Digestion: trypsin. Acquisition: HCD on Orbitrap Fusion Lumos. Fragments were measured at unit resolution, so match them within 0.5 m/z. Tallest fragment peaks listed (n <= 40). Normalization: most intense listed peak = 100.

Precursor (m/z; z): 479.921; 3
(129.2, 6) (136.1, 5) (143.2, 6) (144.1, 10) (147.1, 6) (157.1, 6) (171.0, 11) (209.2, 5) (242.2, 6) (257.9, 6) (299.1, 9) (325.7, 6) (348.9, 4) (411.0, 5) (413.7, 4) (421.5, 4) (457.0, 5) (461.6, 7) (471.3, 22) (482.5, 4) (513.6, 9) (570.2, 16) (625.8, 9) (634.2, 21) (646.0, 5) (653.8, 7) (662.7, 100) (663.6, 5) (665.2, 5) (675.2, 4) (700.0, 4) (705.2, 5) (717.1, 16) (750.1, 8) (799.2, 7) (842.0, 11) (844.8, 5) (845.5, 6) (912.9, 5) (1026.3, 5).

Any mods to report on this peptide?
No, none to report.

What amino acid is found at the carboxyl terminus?
It is lysine (K).

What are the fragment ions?
147.1: y1, 705.2: y5, 421.5: y6 2+, 457.0: y7 2+, 1026.3: y8, 570.2: y9 2+, 634.2: y10 2+, 662.7: y11 2+, 171.0: b2, 299.1: b3, 653.8: y11-H2O 2+, 143.2: a2, 513.6: y8 2+ or b9 2+, 625.8: y10-NH3 2+ or y10-H2O 2+, 136.1: Y immonium

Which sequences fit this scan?
IGQIIAHEYHEK 99%

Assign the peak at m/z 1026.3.
Peak m/z 1026.3 -> y8: the last 8 residues (IAHEYHEK), charge 1+.

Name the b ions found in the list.
b2 and b3.